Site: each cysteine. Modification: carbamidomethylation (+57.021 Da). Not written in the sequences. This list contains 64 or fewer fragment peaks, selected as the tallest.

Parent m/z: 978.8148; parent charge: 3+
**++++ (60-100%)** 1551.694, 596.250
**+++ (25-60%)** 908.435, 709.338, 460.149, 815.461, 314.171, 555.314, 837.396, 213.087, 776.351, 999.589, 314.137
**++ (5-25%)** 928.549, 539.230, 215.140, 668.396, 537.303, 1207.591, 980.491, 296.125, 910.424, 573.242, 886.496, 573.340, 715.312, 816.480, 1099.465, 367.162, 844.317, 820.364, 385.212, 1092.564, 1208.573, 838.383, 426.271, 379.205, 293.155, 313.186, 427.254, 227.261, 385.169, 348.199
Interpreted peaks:
internal PD	213.087
a2	215.140
internal PDT-18	296.125
internal AQL	313.186
internal PDT	314.137
b3	314.171
y3	379.205
internal APDT	385.169
b4	427.254
internal PSCD	460.149
b6-18	537.303
y4	539.230
b6	555.314
y5	596.250
b7	668.396
y6	709.338
y14^2+	776.351
b8	815.461
y7-17	820.364
y7	837.396
y8	908.435
b9	928.549
b10	999.589
y10	1092.564
y11	1207.591
y14	1551.694
Peptide matches:
1. EIALAGLFLAPDTAPSCDLAAQLGCTMK (prob. 0.99)
Mods: only the fixed ones
Precursor mass error: -3.8 ppm
Backbone bonds with an ion: 16 of 27
Taxon: Paracoccus denitrificans
Stretches of unproven order: E1-A3, A5-G6, P11-A14, P15-C17, L19-A20, T26-K28

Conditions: This sample is of Paracoccus denitrificans PD1222 origin. Sample details: strain: PD1222; material: cells; time: mid-exponential phase; extract: SDS lysate, tryptic peptides (SP3). Digestion was done with trypsin. Analysis was carried out on Q Exactive.